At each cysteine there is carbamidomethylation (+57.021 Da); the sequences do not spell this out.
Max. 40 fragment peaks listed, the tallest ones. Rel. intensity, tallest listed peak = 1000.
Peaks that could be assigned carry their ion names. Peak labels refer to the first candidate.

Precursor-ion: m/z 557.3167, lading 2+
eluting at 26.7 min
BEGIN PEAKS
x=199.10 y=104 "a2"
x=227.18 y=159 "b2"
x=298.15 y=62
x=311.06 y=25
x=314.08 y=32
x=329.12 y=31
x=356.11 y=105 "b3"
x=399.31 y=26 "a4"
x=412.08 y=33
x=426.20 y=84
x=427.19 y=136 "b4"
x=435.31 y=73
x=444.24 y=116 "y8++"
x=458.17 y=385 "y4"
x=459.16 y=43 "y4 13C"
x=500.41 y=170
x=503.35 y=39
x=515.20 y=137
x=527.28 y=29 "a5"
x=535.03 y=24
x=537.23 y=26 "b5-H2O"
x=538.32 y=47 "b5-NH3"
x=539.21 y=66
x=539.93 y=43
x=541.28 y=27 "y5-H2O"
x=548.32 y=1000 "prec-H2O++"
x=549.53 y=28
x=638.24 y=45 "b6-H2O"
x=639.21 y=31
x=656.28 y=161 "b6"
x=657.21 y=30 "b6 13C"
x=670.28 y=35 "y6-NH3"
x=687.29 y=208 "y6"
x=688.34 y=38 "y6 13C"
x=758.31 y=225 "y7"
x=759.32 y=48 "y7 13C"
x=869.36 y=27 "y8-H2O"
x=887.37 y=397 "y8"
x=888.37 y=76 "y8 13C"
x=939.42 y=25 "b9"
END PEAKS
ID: LLEAQTPSVR
Probability: 99%
Modifications: none
Calculated mass: 1112.6190 Da
Precursor mass error: -0.1 ppm
Bond coverage: 5 of 9
Order taken from the database: Q5-T6, P7-V9

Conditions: Recorded for this sample: run type: standard; material: synthetic tryptic peptide pool. Fragmentation by CID; spectra measured on Orbitrap Fusion ETD. Fragment m/z values are accurate only to about 0.5. These are synthetic peptides, not a digest.